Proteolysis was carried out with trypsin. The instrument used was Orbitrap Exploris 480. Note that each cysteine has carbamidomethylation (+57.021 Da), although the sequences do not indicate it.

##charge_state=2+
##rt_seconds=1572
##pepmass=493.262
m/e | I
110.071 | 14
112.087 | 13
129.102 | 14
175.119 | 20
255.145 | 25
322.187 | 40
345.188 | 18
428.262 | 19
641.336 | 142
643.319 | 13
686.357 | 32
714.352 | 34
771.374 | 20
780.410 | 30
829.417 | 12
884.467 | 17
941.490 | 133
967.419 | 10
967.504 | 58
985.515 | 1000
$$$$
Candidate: TSRPSNAPR, probability 0.99
Modified residues: none
Elemental formula: C39H68N16O14
Matched intensity: 81%
Cleavages seen: 5 of 8
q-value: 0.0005
Observed mass: 984.509 Da
Peptide ends: one end was not made by the enzyme
Peak identities: 112.087 = imm R-NH3 | 175.119 = y1 | 255.145 = y2-NH3 | 345.188 = b3 | 641.336 = y6 | 643.319 = b6 | 686.357 = a7 | 714.352 = b7 | 780.410 = y7-NH3 | 884.467 = y8 | 985.515 = prec